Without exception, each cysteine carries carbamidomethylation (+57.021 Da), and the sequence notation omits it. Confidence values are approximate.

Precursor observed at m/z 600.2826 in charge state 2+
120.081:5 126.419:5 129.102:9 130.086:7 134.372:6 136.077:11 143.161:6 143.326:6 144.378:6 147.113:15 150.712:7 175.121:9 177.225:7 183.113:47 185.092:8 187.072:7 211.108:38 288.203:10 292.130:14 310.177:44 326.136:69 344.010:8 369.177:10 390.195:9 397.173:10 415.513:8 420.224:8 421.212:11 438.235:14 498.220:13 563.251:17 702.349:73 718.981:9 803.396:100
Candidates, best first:
* [-17.0265]-QVDATTYQYK (confidence 99%)
Formula: C54H78N12O19
Theoretical neutral mass: 1198.5506 Da
Precursor mass error: +0.0 ppm
Share of listed intensity explained: 80%
Cleavages seen: 7 of 9
What each peak is: y6 (803.396), y5 (702.349), b3 (326.136), a2 (183.113), y2 (310.177), b2 (211.108), y1 (147.113), int YQ (292.130), y3 (438.235), b5 (498.220), Y immonium (136.077), y3-17 (421.212), a4 (369.177), b4 (397.173), y1-18 (129.102), y3-18 (420.224), y1-17 (130.086), int DA (187.072)

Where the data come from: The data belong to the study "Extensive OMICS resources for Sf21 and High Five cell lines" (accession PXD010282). Species in the dataset: Spodoptera frugiperda and Trichoplusia ni. Conditions of this sample: strain: High Five; material: cells; extract: tryptic peptides, high pH reversed-phase prefractionated; method: MaxQuant Andromeda peak list, HCD FTMS. Peptides were produced with trypsin as the protease. Fragment m/z values are singly charged equivalents where a charge could be assigned, and as recorded otherwise.